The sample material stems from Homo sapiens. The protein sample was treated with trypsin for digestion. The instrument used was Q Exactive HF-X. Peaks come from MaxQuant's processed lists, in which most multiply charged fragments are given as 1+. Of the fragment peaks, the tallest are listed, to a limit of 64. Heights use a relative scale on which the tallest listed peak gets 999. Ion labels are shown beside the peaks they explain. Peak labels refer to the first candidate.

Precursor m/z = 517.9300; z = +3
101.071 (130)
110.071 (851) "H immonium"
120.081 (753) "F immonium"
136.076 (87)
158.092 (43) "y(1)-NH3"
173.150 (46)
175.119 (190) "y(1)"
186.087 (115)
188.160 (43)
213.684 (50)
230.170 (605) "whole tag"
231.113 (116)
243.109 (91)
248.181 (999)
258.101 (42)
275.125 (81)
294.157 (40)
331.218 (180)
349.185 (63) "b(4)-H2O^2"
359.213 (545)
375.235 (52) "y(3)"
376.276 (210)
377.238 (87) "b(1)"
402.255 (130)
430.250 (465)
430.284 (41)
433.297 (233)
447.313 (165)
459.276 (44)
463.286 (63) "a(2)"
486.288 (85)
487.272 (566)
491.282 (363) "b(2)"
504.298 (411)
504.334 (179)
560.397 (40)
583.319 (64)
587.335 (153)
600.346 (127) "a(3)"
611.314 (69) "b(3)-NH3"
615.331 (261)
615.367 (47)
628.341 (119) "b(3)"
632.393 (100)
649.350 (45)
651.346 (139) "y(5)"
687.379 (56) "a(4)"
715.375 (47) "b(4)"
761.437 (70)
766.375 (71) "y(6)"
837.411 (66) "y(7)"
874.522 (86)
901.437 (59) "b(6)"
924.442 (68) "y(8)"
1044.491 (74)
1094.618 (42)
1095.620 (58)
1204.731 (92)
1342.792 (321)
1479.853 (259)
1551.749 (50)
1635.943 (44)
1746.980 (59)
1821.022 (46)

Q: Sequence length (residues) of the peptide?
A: It has 11 residues.

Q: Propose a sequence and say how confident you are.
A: [TMT6plex]-FNHSADFETVR
ID confidence: 99%